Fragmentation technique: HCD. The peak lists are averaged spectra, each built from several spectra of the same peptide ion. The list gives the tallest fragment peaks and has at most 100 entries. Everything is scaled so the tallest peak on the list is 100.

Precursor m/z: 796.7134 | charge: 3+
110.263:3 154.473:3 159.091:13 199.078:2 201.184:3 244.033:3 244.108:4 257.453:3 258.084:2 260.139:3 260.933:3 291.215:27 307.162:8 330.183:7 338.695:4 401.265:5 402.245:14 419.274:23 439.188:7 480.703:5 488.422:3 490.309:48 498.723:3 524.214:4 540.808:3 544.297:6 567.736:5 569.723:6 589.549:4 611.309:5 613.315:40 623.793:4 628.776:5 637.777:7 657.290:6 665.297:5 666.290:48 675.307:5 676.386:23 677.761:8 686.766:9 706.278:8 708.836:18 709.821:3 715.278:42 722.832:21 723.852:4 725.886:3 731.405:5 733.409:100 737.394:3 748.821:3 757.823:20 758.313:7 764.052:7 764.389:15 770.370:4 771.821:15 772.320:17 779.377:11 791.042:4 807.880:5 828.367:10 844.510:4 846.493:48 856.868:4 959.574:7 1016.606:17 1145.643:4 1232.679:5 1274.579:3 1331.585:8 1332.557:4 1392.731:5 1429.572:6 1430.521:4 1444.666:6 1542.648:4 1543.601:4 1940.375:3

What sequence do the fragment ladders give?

The 3+ precursor at m/z 796.7134 corresponds to a neutral mass of 2387.118 Da.

y series, read from the C-terminus, beginning at water plus a proton (19.018):
y1 291.215: +272.197 = K(+144.10)
y2 419.274: +128.059 = Q
y3 490.309: +71.035 = A
y4 676.386: +186.077 = W
y5 733.409: +57.023 = G
y6 846.493: +113.084 = L/I
y7 959.574: +113.081 = L/I
y8 1016.606: +57.032 = G
y9 1145.643: +129.037 = E
y10 1232.679: +87.036 = S
Gap between the last y ion and the whole peptide (MH+): 1155.45 = residues not identified by this step

Start at 1.007 (a proton) and follow the b series from the N-terminus:
b1 260.139: +259.132 = D with the terminal +144.10
b3 544.297: +284.158 = possibly Q + R
b 1429.572: +885.275 = residues not identified by this step
b 1542.648: +113.076 = L/I

The complement of y 1232.679 lies 612.16 from b 544.297: residues not identified by this step

What the steps support is (+144.10)-D[284.158][612.16]SEGLLGWAQK(+144.10); they leave the rest open. I and L are not distinguished.

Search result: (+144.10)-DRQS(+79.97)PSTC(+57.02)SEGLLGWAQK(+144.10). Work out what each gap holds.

RQ weighs 284.160, for the gap of 284.158.
S(+79.97)PSTC(+57.02) weighs 612.161, for the gap of 612.16.
The whole peptide comes to 2387.118 Da, against 2387.118 measured.

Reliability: 95%
Fragment ions: 159.091 imm. W, 244.108 int(GW), 260.139 b1, 291.215 y1, 307.162 b4-98^2, 330.183 y4-17^2, 338.695 y4^2, 401.265 y2-18, 402.245 y2-17, 419.274 y2, 439.188 b6-18^2, 490.309 y3, 498.723 b7^2, 544.297 b3, 569.723 b8-18^2, 613.315 b4-98, 637.777 b10-98^2, 666.290 b11-98^2, 676.386 y4, 677.761 b10-18^2, 686.766 b10^2, 706.278 b11-18^2, 715.278 b11^2, 722.832 b12-98^2, 733.409 y5, 764.052 precursor-98^3, 764.389 precursor-98^3 M+1, 771.821 b12^2, 772.320 b12^2 M+1, 779.377 b13-98^2, 791.042 precursor-17^3, 807.880 b14-98^2, 828.367 b13^2, 846.493 y6, 856.868 b14^2, 959.574 y7, 1016.606 y8, 1145.643 y9, 1232.679 y10, 1274.579 b10-98, 1331.585 b11-98, 1392.731 y11, 1429.572 b11, 1444.666 b12-98, 1542.648 b12